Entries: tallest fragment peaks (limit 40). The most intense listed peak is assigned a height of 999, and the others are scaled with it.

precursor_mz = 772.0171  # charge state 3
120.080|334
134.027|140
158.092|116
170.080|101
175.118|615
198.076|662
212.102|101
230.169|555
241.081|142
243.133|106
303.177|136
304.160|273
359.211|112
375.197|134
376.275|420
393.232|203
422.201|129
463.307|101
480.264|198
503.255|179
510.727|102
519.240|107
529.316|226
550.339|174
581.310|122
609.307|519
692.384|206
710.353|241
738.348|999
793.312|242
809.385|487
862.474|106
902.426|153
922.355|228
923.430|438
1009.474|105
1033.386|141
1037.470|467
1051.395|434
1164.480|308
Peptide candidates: {"(+229.16)-YSEEANNLIEEC(+57.02)EQ(+0.98)AER": "low"}
Measured neutral mass: 2313.029 Da
Labelled peaks: b4 at 738.348; y1 at 175.118; intact tag at 230.169; b3 at 609.307; b5 at 809.385; b7 at 1037.470; b6 at 923.430; y8 at 1051.395; y9 at 1164.480; y2 at 304.160; y6 at 793.312; a4 at 710.353; y7 at 922.355; b1 at 393.232; b2 at 480.264; y8-H2O at 1033.386; y3 at 375.197; a3 at 581.310; y1-NH3 at 158.092; IE internal at 243.133; a7 at 1009.474

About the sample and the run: Derived from Homo sapiens. Enzyme used for proteolysis: trypsin. Spectra from Q Exactive.